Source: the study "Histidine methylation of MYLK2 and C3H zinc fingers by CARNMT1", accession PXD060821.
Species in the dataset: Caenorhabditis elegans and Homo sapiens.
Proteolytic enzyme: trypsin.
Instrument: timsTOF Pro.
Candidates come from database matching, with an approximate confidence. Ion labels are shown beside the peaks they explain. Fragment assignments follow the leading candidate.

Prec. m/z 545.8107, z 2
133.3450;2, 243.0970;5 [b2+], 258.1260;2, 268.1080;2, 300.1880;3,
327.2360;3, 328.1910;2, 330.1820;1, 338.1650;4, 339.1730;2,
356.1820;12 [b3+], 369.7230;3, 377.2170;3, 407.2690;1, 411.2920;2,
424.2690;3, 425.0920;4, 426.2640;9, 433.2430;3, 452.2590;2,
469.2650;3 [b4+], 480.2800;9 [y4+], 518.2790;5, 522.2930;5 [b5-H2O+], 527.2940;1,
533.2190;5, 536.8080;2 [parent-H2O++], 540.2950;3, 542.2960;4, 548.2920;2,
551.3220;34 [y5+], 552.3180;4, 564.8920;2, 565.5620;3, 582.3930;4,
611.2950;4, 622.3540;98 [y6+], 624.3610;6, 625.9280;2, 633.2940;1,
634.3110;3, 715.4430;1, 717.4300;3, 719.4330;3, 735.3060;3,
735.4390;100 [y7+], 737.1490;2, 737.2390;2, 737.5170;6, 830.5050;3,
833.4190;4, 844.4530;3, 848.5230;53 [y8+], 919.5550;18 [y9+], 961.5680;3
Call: [Acetyl]-EALLAALGYK (confidence 0.85); else none of these (confidence 0.15)
Modifications: acetylation on the N-terminus; Molecular formula: C51H83N11O15; Calculated mass: 1089.6070 Da; Share of listed intensity explained: 72%; Bond coverage: 6 of 9; From protein: Multiple myeloma tumor-associated protein 2 (MMTAG2, Q9BU76); Organism: Homo sapiens